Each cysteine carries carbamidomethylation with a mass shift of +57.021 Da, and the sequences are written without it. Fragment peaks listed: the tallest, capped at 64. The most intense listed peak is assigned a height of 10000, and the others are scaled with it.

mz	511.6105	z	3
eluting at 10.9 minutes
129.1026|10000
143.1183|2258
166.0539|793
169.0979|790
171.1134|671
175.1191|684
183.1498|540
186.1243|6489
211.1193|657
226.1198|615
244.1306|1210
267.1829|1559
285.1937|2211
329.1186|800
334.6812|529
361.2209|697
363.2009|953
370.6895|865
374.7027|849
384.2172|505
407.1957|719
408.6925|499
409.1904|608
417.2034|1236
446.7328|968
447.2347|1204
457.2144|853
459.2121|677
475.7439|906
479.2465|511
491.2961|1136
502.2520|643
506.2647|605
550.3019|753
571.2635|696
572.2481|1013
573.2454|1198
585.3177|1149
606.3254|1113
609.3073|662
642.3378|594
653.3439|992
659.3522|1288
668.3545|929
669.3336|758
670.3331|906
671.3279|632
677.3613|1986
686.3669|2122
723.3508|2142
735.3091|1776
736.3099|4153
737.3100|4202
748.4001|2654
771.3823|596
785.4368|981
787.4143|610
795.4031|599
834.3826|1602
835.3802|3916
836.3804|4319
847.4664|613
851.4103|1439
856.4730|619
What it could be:
  ARPPYTVAADKSTR (high, 99%)
Monoisotopic mass: 1531.8107 Da
Share of listed intensity explained: 22%
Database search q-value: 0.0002
Taxon: Homo sapiens
Precursor neutral mass: 1531.810 Da
Peak labels:
129.1026|10000 [unassigned]
143.1183|2258 [unassigned]
166.0539|793 [unassigned]
169.0979|790 [unassigned]
171.1134|671 [unassigned]
175.1191|684 [y1]
183.1498|540 [unassigned]
186.1243|6489 [unassigned]
211.1193|657 [b2-NH3]
226.1198|615 [unassigned]
244.1306|1210 [unassigned]
267.1829|1559 [unassigned]
285.1937|2211 [unassigned]
329.1186|800 [unassigned]
334.6812|529 [b6-H2O++]
361.2209|697 [unassigned]
363.2009|953 [y3]
370.6895|865 [unassigned]
374.7027|849 [y7++]
384.2172|505 [b7-H2O++]
407.1957|719 [unassigned]
408.6925|499 [unassigned]
409.1904|608 [unassigned]
417.2034|1236 [unassigned]
446.7328|968 [unassigned]
447.2347|1204 [unassigned]
457.2144|853 [unassigned]
459.2121|677 [unassigned]
475.7439|906 [unassigned]
479.2465|511 [unassigned]
491.2961|1136 [y4]
502.2520|643 [unassigned]
506.2647|605 [unassigned]
550.3019|753 [unassigned]
571.2635|696 [unassigned]
572.2481|1013 [unassigned]
573.2454|1198 [unassigned]
585.3177|1149 [b5]
606.3254|1113 [y5]
609.3073|662 [unassigned]
642.3378|594 [unassigned]
653.3439|992 [y12++]
659.3522|1288 [y6-H2O]
668.3545|929 [b6-H2O]
669.3336|758 [b6-NH3]
670.3331|906 [unassigned]
671.3279|632 [unassigned]
677.3613|1986 [y6]
686.3669|2122 [b6]
723.3508|2142 [unassigned]
735.3091|1776 [unassigned]
736.3099|4153 [unassigned]
737.3100|4202 [unassigned]
748.4001|2654 [y7]
771.3823|596 [unassigned]
785.4368|981 [b7]
787.4143|610 [unassigned]
795.4031|599 [unassigned]
834.3826|1602 [unassigned]
835.3802|3916 [unassigned]
836.3804|4319 [unassigned]
847.4664|613 [y8]
851.4103|1439 [unassigned]
856.4730|619 [b8]

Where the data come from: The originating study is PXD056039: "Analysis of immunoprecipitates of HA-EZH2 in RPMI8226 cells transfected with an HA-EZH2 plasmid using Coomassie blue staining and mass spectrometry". Sampled organism(s): Homo sapiens. The study seeks proteins that interact with EZH2 in the multiple myeloma cell line RPMI8226. Cells transfected with HA-tagged EZH2 were immunoprecipitated with an anti-HA antibody, the precipitate separated by SDS-PAGE, and stained bands analysed by LC-MS/MS; the two runs appear to be search results for bands containing EZH2 and AP2alpha. Experimental condition: strain: RPMI8226; material: myeloma cell line immunoprecipitate; genotype: transfected with HA-EZH2 plasmid; treatment: anti-HA immunoprecipitation (bait HA-EZH2); extract: anti-HA immunoprecipitate, SDS-PAGE gel band, trypsin digest. Digest: trypsin. Acquisition details: instrument LTQ Orbitrap, fragmentation HCD.